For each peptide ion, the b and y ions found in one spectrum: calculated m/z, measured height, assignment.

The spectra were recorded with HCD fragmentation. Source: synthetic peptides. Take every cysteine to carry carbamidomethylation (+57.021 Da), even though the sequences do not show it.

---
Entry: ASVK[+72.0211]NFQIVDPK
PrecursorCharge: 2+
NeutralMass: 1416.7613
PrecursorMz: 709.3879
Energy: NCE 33
mz: [147.113,159.076,244.166,258.145,359.193,360.190,424.219,458.261,580.819,630.353,719.372,846.472,847.431,960.515,1160.631]
intensity: [100,7,14,89,7,9,8,19,32,11,19,15,22,27,47]
annotation: ["y(1)","b(2)","y(2)","b(3)","y(3)","b(6)++","b(7)++","y(4)","y(9)++","y(10)++","b(6)","y(7)","b(7)","y(8)","y(9)"]

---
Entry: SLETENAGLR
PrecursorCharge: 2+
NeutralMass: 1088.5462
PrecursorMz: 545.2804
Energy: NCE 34
mz: [175.119,201.123,288.203,330.166,345.224,416.262,530.305,659.347,760.395,889.437,1002.521]
intensity: [21,42,4,6,18,13,30,25,82,100,1]
annotation: ["y(1)","b(2)","y(2)","b(3)","y(3)","y(4)","y(5)","y(6)","y(7)","y(8)","y(9)"]

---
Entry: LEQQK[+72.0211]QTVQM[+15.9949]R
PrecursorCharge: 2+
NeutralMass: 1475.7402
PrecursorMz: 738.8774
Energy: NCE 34
mz: [175.119,243.134,322.154,371.193,450.213,489.755,499.251,549.281,617.814,650.329,682.335,699.367,778.388,978.504,1106.562,1234.621]
intensity: [38,45,37,38,85,7,22,44,5,81,6,13,100,76,41,22]
annotation: ["y(1)","b(2)","y(2)","b(3)","y(3)","y(7)++","b(4)","y(4)","y(9)++","y(5)","y(10)++","b(5)","y(6)","y(7)","y(8)","y(9)"]

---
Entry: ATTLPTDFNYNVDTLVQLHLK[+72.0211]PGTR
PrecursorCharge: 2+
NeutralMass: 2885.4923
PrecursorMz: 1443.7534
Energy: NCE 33
mz: [175.119,274.140,430.241,630.357,743.441,880.500,993.584,1121.643,1220.711,1434.843]
intensity: [38,19,100,32,15,30,23,29,17,18]
annotation: ["y(1)","b(3)","y(4)","y(5)","y(6)","y(7)","y(8)","y(9)","y(10)","y(12)"]

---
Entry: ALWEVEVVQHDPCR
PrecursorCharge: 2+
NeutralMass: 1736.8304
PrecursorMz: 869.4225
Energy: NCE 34
mz: [175.119,185.128,335.150,371.208,432.202,500.250,547.229,599.319,619.801,684.288,728.361,777.362,782.367,812.347,827.430,911.415,1010.484,1139.526,1238.595,1306.643,1367.637]
intensity: [43,10,16,18,100,17,7,6,6,9,10,4,4,18,4,24,21,30,29,6,14]
annotation: ["y(1)","b(2)","y(2)","b(3)","y(3)","b(4)","y(4)","b(5)","y(10)++","y(5)","b(6)","y(12)++","b(13)++","y(6)","b(7)","y(7)","y(8)","y(9)","y(10)","b(11)","y(11)"]

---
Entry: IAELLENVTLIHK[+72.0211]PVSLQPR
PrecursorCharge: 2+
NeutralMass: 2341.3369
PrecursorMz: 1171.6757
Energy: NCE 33
mz: [175.119,185.128,272.172,314.171,427.255,540.339,600.346,669.382,783.425,796.468,837.489,882.493,958.552,996.584,1133.643,1246.727,1346.768,1359.811,1460.858,1546.884,1559.927,1673.970,1803.012,1916.096]
intensity: [11,18,15,52,26,9,9,9,7,100,8,13,7,47,90,42,9,23,64,11,14,25,19,6]
annotation: ["y(1)","b(2)","y(2)","b(3)","b(4)","b(5)","y(5)","b(6)","b(7)","y(7)","y(14)++","b(8)","y(16)++","y(8)","y(9)","y(10)","b(12)","y(11)","y(12)","b(13)","y(13)","y(14)","y(15)","y(16)"]

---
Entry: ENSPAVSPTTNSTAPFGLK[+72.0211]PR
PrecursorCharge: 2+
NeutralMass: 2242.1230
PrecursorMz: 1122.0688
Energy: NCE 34
mz: [175.119,244.093,272.172,331.125,472.288,499.215,642.393,886.515,957.552,1058.599,1145.631,1259.674,1360.722,1461.770,1558.822,1645.854,1744.923]
intensity: [12,8,16,11,14,10,7,65,17,18,16,23,12,12,100,77,14]
annotation: ["y(1)","b(2)","y(2)","b(3)","y(3)","b(5)","y(5)","y(7)","y(8)","y(9)","y(10)","y(11)","y(12)","y(13)","y(14)","y(15)","y(16)"]

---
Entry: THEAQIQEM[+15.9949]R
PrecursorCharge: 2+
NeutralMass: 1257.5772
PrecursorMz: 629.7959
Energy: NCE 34
mz: [175.119,239.114,322.154,368.156,439.194,567.252,579.272,680.336,692.340,820.398,891.435,937.437,1020.478]
intensity: [10,100,9,44,13,8,26,4,9,8,31,5,50]
annotation: ["y(1)","b(2)","y(2)","b(3)","b(4)","b(5)","y(9)++","b(6)","y(5)","y(6)","y(7)","b(8)","y(8)"]